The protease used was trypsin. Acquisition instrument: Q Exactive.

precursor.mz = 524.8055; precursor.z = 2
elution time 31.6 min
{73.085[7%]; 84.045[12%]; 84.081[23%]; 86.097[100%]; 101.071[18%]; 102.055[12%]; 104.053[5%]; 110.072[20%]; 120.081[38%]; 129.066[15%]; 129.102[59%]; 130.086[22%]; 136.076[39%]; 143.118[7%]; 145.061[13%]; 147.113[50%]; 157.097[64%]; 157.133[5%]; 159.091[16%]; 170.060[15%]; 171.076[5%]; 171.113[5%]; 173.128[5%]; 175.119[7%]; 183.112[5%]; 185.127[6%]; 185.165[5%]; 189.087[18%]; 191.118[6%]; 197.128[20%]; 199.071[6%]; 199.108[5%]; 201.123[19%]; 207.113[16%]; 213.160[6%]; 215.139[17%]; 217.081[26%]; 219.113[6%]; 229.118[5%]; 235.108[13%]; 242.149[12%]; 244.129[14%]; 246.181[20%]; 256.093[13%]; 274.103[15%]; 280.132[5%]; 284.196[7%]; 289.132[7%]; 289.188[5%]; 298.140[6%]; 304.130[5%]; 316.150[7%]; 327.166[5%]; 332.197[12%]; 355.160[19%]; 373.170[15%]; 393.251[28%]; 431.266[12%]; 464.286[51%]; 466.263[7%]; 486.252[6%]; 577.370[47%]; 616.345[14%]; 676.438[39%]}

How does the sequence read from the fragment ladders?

Precursor record: m/z 524.8055 | charge 2+ | neutral mass 1047.596 Da.

y-ion ladder, read starting at the C-terminus, from H2O plus a proton (19.018):
y1 147.113: +128.095 = K
y2 246.181: +99.068 = V
y3 393.251: +147.070 = F
y4 464.286: +71.035 = A
y5 577.370: +113.084 = L/I
y6 676.438: +99.068 = V
Spacing between the final y ion and MH+: 372.17 = maybe W + W

Take a proton (1.007) as the start and read the b series from the N-terminus:
b ion 157.097: +156.090 = possibly R, or G + V
b ion 244.129: +87.032 = S
b ion 373.170: +129.041 = E

The steps fix [156.090]SEVLAFVK, where a mass stands for residues that they leave open. L is written for L/I.

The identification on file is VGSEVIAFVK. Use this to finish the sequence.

Gap 156.090 -> VG (156.090)
Total: 1047.596 Da calculated, 1047.596 Da from the precursor.

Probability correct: 0.99
Assigned peaks: y1 = 147.11, y2 = 246.18, y3 = 393.25, y4 = 464.29, y5 = 577.37, y5^2+ = 289.19, y6 = 676.44, b2 = 157.10, b3 = 244.13, b4 = 373.17, y1-NH3 = 130.09, y9-H2O^2+ = 466.26, b4-H2O = 355.16, a2 = 129.10, int(GS) = 145.06, int(IA-CO) = 157.13, int(IA) = 185.13, int(VI-CO) = 185.17, int(SE-CO) = 189.09, int(AF-CO) = 191.12, int(SE-H2O) = 199.07, int(EV-CO) = 201.12, int(VI) = 213.16, int(SE) = 217.08, int(AF) = 219.11, int(EV) = 229.12, int(GSE-H2O) = 256.09, int(GSE) = 274.10, int(VIA) = 284.20, int(SEV-H2O) = 298.14, int(SEV) = 316.15, int(IAF) = 332.20, int(VIAF) = 431.27, imm E-H2O = 84.05, imm K-NH3 = 84.08, imm L/I = 86.10, imm E = 102.06, imm F = 120.08